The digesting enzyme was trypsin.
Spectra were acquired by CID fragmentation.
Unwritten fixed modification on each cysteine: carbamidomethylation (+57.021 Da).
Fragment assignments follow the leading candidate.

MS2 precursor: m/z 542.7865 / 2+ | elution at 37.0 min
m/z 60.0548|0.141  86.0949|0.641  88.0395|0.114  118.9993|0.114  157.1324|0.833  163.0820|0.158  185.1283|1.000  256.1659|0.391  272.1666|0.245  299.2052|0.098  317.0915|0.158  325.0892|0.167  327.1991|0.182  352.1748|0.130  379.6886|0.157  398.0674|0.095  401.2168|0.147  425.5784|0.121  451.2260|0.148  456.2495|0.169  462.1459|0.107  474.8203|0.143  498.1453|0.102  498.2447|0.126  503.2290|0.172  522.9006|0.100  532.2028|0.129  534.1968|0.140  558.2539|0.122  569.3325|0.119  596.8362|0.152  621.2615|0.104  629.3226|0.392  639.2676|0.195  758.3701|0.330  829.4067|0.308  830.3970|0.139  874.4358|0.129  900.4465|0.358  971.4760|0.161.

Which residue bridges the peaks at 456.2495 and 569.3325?
The residue mass of leucine or isoleucine (L/I) is 113.0841, which matches the gap of 113.0830.

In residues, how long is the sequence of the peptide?
It contains 10 residues.

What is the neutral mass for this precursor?
1083.558 Da; that is (m/z − 1.00728) times 2.

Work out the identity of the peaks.
86.0949 is Imm-L/I | 88.0395 is Imm-D | 157.1324 is a2 | 185.1283 is b2 | 256.1659 is b3 | 272.1666 is y2 | 327.1991 is b4 | 379.6886 is y6^2 | 401.2168 is y3 | 456.2495 is b5 | 569.3325 is b6 | 629.3226 is y5 | 758.3701 is y6 | 829.4067 is y7 | 900.4465 is y8 | 971.4760 is y9

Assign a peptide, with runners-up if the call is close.
LAAAELDEPR
Certainty: firm

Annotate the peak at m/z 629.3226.
The peak at m/z 629.3226 is assigned to y5, which represents the last 5 residues (LDEPR), charge 1+.

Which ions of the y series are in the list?
y2, y3, y5, y6, y7, y8 and y9.

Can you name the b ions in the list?
b2, b3, b4, b5 and b6.